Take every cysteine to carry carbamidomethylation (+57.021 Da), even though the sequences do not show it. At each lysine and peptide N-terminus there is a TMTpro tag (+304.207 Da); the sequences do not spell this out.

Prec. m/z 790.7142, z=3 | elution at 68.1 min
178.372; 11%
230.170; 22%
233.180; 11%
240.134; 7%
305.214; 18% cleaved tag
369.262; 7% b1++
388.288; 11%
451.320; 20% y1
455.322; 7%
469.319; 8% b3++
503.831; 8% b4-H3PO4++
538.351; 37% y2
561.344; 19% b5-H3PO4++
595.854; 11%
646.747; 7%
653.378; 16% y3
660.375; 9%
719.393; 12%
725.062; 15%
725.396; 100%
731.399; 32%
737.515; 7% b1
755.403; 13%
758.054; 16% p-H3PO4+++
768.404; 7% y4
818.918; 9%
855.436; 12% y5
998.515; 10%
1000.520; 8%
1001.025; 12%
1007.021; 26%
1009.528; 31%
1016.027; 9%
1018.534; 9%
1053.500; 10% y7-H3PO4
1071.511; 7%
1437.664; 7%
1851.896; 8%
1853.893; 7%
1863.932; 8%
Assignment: KSLS(ph)DS(ph)ESDDSK
Posterior probability: 90%
PTMs: phosphorylation on S4 and phosphorylation on S6 | Chemical formula: C74[13C]21H161N17[15N]6O41P2 | Calculated monoisotopic mass: 2369.1222 Da | Bond coverage: 7 of 11 | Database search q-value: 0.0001 | Organism: Mus musculus | Precursor neutral mass: 2369.121 Da | Order not shown by the fragments: S2-L3, S4-E7

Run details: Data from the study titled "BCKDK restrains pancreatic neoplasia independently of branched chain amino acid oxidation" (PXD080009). Origin (species): Mus musculus. Recorded for this sample: material: pancreas tissue; extract: phosphopeptide enrichment (Fe-NTA). enzyme=trypsin. The instrument in this experiment was Orbitrap Fusion Lumos; ions were fragmented by HCD.